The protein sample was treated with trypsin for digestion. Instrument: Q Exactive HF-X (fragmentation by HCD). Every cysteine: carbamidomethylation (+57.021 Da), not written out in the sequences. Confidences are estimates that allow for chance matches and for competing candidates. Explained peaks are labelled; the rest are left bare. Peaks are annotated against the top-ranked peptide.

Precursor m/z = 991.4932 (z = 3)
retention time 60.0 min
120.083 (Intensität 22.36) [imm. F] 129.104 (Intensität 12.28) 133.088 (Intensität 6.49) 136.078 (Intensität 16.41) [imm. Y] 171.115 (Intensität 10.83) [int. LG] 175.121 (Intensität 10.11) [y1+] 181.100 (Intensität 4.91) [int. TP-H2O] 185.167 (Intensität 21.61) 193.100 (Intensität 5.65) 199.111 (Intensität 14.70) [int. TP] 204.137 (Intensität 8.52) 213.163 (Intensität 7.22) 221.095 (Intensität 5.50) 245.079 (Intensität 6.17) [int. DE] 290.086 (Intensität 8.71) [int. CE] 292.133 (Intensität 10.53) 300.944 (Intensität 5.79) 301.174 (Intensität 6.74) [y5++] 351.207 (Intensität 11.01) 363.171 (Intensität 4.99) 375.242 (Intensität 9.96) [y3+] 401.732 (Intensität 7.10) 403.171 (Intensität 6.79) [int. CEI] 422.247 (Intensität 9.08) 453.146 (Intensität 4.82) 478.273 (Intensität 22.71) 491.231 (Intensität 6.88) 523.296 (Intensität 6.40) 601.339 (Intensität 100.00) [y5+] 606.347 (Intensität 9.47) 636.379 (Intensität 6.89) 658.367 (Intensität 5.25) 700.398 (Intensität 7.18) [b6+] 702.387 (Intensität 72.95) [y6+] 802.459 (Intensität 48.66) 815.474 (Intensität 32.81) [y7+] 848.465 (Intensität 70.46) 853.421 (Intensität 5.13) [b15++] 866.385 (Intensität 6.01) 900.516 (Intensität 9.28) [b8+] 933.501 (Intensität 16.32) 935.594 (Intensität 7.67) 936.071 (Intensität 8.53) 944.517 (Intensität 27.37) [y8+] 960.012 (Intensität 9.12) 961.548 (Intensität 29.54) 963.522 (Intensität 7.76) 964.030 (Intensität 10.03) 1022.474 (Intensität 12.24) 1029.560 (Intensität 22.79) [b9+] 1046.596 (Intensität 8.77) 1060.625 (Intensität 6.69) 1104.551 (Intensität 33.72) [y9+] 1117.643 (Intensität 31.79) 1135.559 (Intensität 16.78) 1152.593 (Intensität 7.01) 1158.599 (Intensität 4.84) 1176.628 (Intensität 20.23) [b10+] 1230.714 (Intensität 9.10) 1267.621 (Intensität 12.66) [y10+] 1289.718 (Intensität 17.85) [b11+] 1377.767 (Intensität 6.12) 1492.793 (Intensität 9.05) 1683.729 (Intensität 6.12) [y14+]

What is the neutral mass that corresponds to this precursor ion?
With 1.00728 as the proton mass, (m/z − 1.00728) × 3 = 2971.458 Da.

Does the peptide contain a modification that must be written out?
Negative.

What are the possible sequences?
KLSLEESLEFLGDDEYCEITPESIR
Reliability: 99%

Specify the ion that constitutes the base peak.
m/z 601.339 is assigned as y5+, that is, the last 5 residues (PESIR), charge 1+.

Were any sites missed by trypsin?
1, on the C-terminal side of K1.